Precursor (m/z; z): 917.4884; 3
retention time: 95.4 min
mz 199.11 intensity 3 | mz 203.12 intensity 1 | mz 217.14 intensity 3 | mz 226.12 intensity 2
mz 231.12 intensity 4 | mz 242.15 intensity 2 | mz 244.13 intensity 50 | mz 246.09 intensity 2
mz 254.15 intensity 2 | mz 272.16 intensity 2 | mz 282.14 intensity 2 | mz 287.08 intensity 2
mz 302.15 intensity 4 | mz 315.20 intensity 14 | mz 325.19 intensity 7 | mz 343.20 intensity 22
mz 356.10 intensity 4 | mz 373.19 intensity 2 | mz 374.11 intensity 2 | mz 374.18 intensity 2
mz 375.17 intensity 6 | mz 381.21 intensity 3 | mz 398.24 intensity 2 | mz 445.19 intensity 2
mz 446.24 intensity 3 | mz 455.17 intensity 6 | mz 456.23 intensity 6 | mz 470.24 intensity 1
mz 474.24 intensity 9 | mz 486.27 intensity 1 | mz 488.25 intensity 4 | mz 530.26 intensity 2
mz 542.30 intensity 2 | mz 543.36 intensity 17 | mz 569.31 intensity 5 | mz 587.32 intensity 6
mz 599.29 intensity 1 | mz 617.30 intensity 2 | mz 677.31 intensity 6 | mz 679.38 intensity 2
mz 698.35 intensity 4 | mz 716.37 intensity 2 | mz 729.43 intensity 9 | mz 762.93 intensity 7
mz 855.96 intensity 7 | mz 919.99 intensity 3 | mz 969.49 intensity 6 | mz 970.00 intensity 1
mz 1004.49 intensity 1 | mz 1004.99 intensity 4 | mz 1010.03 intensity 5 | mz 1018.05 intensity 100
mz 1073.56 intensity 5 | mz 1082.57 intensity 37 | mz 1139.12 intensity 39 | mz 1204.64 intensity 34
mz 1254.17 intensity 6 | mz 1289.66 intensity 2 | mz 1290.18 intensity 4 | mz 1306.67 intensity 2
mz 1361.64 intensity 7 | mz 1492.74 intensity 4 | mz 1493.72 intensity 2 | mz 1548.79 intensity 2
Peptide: TAAVMLEPVQGEGGIRPLSDADLAAIR
Estimated probability: 90%
PTMs: none
Matched intensity: 80%
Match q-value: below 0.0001
Protein's organism: Paracoccus denitrificans
Neutral mass: 2749.443 Da
Annotation: 543.36 y5 | 729.43 y7 +AD | 762.93 y15²⁺ | 855.96 y17²⁺ +GE | 919.99 y18²⁺ +Q | 1018.05 y20²⁺ +PV | 1082.57 y21²⁺ +E | 1139.12 y22²⁺ +L | 1204.64 y23²⁺ +M | 1254.17 y24²⁺ +V | 244.13 b3 +TAA | 343.20 b4 +V | 474.24 b5 +M | 587.32 b6 +L | 716.37 b7 +E | 1073.56 y21-H2O²⁺ | 226.12 b3-H2O | 325.19 b4-H2O | 456.23 b5-H2O | 569.31 b6-H2O | 698.35 b7-H2O | 315.20 a4 | 446.24 a5 | 203.12 internal VM-CO | 231.12 internal VM | 242.15 internal AAV | 302.15 internal AVM | 373.19 internal AAVM | 374.18 internal MLE

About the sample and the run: The biological material was derived from Paracoccus denitrificans PD1222. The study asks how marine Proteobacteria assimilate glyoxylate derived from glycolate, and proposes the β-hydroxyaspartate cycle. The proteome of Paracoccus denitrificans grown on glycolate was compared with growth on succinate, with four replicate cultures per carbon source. Enzyme used for proteolysis: trypsin. Mass spectrometer used: Q Exactive.